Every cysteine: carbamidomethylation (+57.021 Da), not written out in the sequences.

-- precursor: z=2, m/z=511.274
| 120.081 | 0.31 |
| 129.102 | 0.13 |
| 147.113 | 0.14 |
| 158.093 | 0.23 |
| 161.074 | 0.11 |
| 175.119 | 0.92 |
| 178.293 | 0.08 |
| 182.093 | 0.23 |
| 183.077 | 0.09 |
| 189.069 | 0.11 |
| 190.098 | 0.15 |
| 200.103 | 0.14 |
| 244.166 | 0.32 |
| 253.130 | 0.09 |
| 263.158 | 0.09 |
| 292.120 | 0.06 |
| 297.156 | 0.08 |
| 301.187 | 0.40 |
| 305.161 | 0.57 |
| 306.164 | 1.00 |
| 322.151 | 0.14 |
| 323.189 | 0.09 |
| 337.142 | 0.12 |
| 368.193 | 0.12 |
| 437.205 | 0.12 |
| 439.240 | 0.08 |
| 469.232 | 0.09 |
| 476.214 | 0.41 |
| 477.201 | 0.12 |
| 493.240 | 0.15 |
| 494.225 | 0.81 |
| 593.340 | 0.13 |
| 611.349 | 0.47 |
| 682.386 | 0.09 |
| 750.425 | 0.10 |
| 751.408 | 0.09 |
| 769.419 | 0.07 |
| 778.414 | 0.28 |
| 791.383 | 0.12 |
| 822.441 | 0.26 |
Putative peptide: AQAS(-h2o)APAQAPK
Est. probability: 55%
Observed mass: 1020.533 Da
Ions assigned:
y1-H2O: 129.102
y1: 147.113
b2-H2O: 182.093
b2-NH3: 183.077
b2: 200.103
y2: 244.166
b3-H2O: 253.130
int. PAQ: 297.156
b4-H2O: 322.151
int. APAQ: 368.193
y6: 611.349
y7: 682.386
y8: 751.408
y9: 822.441

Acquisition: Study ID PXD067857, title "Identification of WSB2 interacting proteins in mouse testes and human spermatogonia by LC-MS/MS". Organisms in this study: Homo sapiens and Mus musculus. Experimental condition: material: testis lysate; treatment: control IgG pull-down. Enzymatic digestion was performed using trypsin. Note that the instrument was Orbitrap Fusion Lumos. Processing: isotope clusters collapsed and converted to charge 1; other peaks left as measured.